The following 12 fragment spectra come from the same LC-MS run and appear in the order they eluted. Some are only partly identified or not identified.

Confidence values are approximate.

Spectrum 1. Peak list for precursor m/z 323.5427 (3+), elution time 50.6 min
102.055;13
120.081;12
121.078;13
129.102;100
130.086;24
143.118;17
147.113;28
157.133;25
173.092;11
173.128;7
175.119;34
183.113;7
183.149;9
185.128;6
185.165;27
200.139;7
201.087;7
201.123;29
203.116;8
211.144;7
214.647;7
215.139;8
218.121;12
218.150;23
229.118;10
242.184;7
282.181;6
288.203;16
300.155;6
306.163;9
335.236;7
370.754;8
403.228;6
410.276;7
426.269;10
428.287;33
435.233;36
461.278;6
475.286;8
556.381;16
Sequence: VEALKPIAK
Est. probability: 99%
Theoretical neutral mass: 967.6066 Da
Backbone bonds with an ion: 6 of 8
Organism: Physcomitrium patens
Residues the ladder does not order: V1-E2, P6-I7
Peak labels: 102.055: imm. E; 129.102: y1-H2O; 130.086: y1-NH3; 147.113: y1; 200.139: y2-H2O; 201.123: a2; 214.647: y4++; 218.150: y2; 229.118: b2; 282.181: PIA internal; 300.155: b3; 335.236: y6++; 370.754: y7++; 410.276: y4-H2O; 426.269: y8-H2O++; 428.287: y4; 556.381: y5

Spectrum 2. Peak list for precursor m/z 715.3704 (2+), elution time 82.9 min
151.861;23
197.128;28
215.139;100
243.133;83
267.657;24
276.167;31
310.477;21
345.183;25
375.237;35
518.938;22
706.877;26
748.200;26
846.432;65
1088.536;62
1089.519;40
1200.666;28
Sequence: ELVNQNEEVVTR
Est. probability: 90%
Theoretical neutral mass: 1428.7209 Da
Backbone bonds with an ion: 5 of 11
Organism: Physcomitrium patens
Residues the ladder does not order: E1-L2, N4-Q5, N6-V9, T11-R12
Peak labels: 215.139: a2; 243.133: b2; 276.167: y2; 375.237: y3; 846.432: y7; 1088.536: y9

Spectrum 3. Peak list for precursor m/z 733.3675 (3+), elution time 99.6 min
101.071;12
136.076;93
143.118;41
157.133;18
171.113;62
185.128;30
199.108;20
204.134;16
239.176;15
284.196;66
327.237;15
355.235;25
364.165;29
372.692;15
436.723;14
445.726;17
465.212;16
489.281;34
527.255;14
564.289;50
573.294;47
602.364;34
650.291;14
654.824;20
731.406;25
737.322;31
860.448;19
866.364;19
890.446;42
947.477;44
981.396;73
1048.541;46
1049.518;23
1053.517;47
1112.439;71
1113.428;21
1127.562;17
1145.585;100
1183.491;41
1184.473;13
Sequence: LGQHQPTQYPTSEELSINR
Est. probability: 99%
Theoretical neutral mass: 2197.0764 Da
Backbone bonds with an ion: 10 of 18
Residues the ladder does not order: L1-G2, Q3-Q5, P6-Q8, S16-R19
Peak labels: 101.071: imm. Q; 136.076: imm. Y; 143.118: a2; 171.113: b2; 199.108: PT internal; 372.692: b7-H2O++; 436.723: b8-H2O++; 445.726: b8++; 489.281: y4; 527.255: b9++; 564.289: b5; 573.294: y10++; 602.364: y5; 654.824: y11++; 731.406: y6; 860.448: y7; 890.446: b8; 947.477: y8; 1048.541: y9; 1053.517: b9; 1127.562: y10-H2O; 1145.585: y10
Probably mixed in: GILAMDESNATC[Carbamidomethyl]GK (2+, m/z 733.83): 204.134: y2; 284.196: b3; 355.235: b4; 364.165: y3; 465.212: y4; 650.291: y6; 737.322: y7; 866.364: y8; 981.396: y9; 1112.439: y10

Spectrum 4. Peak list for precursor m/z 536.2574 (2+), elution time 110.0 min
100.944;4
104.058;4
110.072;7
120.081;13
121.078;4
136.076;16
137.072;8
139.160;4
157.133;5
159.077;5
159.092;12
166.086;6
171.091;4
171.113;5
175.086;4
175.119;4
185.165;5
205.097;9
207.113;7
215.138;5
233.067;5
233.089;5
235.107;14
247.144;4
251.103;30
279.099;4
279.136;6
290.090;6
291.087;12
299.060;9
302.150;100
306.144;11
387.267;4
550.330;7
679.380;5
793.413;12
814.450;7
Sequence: DYNEYVLR
Est. probability: 99%
Theoretical neutral mass: 1070.5033 Da
Backbone bonds with an ion: 5 of 7
Residues the ladder does not order: D1-Y2, V6-L7
Peak labels: 136.076: imm. Y; 175.119: y1; 251.103: a2; 279.099: b2; 387.267: y3; 550.330: y4; 679.380: y5; 793.413: y6

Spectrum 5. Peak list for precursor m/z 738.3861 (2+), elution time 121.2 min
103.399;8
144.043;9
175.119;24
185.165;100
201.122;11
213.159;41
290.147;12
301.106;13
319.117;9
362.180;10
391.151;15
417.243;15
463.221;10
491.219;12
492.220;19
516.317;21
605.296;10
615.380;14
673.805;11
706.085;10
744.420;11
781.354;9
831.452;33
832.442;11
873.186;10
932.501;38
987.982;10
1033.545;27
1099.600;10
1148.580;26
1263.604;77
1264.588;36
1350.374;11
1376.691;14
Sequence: VLDDTTSEVVLER
Est. probability: 99%
Theoretical neutral mass: 1474.7515 Da
Backbone bonds with an ion: 11 of 12
Residues the ladder does not order: L11-E12
Peak labels: 175.119: y1; 185.165: a2; 213.159: b2; 417.243: y3; 516.317: y4; 615.380: y5; 744.420: y6; 831.452: y7; 932.501: y8; 1033.545: y9; 1148.580: y10; 1263.604: y11; 1376.691: y12

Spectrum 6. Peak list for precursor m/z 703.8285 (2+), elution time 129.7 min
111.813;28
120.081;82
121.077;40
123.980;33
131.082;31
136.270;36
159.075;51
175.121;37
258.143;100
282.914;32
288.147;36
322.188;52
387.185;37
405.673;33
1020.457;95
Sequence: TGVEPDLEEDFR
Est. probability: 90%
Theoretical neutral mass: 1405.6361 Da
Backbone bonds with an ion: 5 of 11
Organism: Physcomitrium patens
Residues the ladder does not order: T1-G2, P5-D10
Peak labels: 120.081: imm. F; 131.082: a2; 159.075: b2; 175.121: y1; 258.143: b3; 322.188: y2; 387.185: b4; 1020.457: y8

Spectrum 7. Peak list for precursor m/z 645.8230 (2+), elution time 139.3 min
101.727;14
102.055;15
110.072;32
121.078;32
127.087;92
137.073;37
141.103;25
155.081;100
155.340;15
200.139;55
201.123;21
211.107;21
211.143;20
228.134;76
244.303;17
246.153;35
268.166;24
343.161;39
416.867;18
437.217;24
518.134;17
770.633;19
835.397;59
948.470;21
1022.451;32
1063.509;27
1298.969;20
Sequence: NLDLPTEFDAR
Est. probability: 90%
Theoretical neutral mass: 1289.6252 Da
Backbone bonds with an ion: 4 of 10
Organism: Physcomitrium patens
Residues the ladder does not order: N1-L2, P5-D9, A10-R11
Peak labels: 102.055: imm. E; 200.139: a2; 211.107: b2-NH3; 228.134: b2; 246.153: y2; 343.161: b3; 835.397: y7; 948.470: y8; 1063.509: y9

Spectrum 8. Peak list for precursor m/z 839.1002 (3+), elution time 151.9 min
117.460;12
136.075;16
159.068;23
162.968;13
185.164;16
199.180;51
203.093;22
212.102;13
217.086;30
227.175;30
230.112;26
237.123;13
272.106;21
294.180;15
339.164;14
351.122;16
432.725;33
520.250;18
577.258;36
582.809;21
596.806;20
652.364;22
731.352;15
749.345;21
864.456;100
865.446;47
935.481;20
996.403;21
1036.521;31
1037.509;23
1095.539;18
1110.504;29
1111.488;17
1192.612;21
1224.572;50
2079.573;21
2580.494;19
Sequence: IISSVC[Carbamidomethyl]HGPAGLVGMTAPDGTSIFK
Est. probability: 90%
Theoretical neutral mass: 2514.2611 Da
Backbone bonds with an ion: 7 of 24
Organism: Physcomitrium patens
Residues the ladder does not order: S3-L12, V13-M15, P18-D19, G20-I23, F24-K25
Peak labels: 199.180: a2; 227.175: b2; 294.180: y2; 432.725: y8++; 596.806: b12++; 652.364: y6; 935.481: y9; 1036.521: y10; 1192.612: b12

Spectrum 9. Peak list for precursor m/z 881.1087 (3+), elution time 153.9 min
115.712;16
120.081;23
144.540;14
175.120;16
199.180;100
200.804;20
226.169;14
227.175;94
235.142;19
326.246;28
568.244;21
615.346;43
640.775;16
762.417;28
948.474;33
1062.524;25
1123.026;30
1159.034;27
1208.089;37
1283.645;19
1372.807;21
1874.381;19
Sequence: ILVAGSNTHQFYTFNGEFPTELR
Est. probability: 90%
Theoretical neutral mass: 2640.2973 Da
Backbone bonds with an ion: 8 of 22
Organism: Physcomitrium patens
Residues the ladder does not order: G5-F14, G16-E17, P19-L22
Peak labels: 120.081: imm. F; 175.120: y1; 199.180: a2; 227.175: b2; 326.246: b3; 615.346: y5; 762.417: y6; 948.474: y8; 1062.524: y9; 1123.026: y19++; 1208.089: y21++

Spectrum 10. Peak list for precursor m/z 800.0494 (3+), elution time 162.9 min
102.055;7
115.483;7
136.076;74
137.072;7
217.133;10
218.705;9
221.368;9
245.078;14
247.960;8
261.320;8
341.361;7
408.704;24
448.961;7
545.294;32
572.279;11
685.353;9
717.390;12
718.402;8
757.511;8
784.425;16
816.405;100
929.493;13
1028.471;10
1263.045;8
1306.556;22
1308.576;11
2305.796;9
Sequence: AAEKGEVVDEYDYLPFFYSR
Est. probability: 90%
Theoretical neutral mass: 2397.1165 Da
Backbone bonds with an ion: 7 of 19
Residues the ladder does not order: A1-V7, D9-E10, Y11-D12, P15-F16, F17-R20
Peak labels: 102.055: imm. E; 136.076: imm. Y; 245.078: DE internal; 408.704: y6++; 572.279: y4; 685.353: b7; 784.425: b8; 816.405: y6; 929.493: y7; 1028.471: b10; 1306.556: b12

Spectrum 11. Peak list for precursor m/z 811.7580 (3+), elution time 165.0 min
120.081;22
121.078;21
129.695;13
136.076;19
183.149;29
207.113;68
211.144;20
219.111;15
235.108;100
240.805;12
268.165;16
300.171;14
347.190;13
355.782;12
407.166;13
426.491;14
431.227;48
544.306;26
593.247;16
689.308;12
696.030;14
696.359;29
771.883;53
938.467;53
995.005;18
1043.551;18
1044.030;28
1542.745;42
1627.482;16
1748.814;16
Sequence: SFLPLGYIPQEEIKNELDAEK
Est. probability: 90%
Theoretical neutral mass: 2432.2475 Da
Backbone bonds with an ion: 5 of 20
Organism: Physcomitrium patens
Residues the ladder does not order: S1-F2, L3-P4, G6-I8, P9-D18, A19-K21
Peak labels: 120.081: imm. F; 136.076: imm. Y; 183.149: LP-CO internal; 207.113: a2; 211.144: LP internal; 235.108: b2; 268.165: PLG internal; 347.190: y3; 431.227: PLGY internal; 544.306: PLGYI internal; 771.883: y13++; 938.467: y16++; 995.005: y17++; 1044.030: b18++; 1542.745: y13

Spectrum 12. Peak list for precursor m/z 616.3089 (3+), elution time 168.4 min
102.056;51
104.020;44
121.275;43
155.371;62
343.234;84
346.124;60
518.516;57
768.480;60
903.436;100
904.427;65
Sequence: TEDLWSVLSEESGAPVK
Est. probability: 60%
Peak labels: 102.056: imm. E; 343.234: y3; 346.124: b3; 903.436: y9

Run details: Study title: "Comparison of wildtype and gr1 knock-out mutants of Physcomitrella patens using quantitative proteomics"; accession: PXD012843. Sample: Physcomitrium patens. Sample details: material: protonema; treatment: high light; time: 1 h; mixed genotypes: wild type background (plastid roGFP2 sensor line) and gr1 knockout. Protease used: trypsin. Precursors were fragmented using HCD; instrument: Q Exactive.